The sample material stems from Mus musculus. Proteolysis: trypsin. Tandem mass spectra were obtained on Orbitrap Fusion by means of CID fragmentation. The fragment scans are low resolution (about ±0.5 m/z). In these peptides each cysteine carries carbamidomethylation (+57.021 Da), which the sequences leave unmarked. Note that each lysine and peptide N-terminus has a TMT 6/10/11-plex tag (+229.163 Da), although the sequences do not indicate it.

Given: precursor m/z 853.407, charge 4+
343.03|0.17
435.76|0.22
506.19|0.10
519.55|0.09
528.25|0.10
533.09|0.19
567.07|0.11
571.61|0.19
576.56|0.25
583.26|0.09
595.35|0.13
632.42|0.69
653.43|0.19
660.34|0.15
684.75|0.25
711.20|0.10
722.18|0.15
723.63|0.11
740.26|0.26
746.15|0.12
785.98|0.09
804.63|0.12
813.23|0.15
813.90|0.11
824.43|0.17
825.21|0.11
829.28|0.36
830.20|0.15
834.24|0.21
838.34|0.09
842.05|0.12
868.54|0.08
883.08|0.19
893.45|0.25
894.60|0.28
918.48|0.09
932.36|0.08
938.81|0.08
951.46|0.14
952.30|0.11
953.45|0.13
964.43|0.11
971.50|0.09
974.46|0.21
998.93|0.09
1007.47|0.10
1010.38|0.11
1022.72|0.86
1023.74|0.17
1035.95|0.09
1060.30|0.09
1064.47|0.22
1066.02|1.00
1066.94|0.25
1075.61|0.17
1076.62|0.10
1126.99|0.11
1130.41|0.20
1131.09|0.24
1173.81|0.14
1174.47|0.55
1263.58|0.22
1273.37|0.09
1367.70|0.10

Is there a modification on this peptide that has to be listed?
Yes, report phosphorylation on S21.

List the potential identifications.
YIFSPGGLSESPGQLEQQPES(+79.97)PLNENQR (secure, 99%)

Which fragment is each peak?
435.76 = y7++, 506.19 = b2, 528.25 = y4-H2O, 632.42 = y10++, 653.43 = b3, 660.34 = y5, 740.26 = b4, 829.28 = prec-H3PO4++++, 894.60 = b6, 951.46 = b7, 952.30 = b7 iso1, 1022.72 = y17++, 1064.47 = b8, 1066.02 = y18++, 1130.41 = y19++, 1174.47 = y20++, 1263.58 = y10, 1367.70 = b11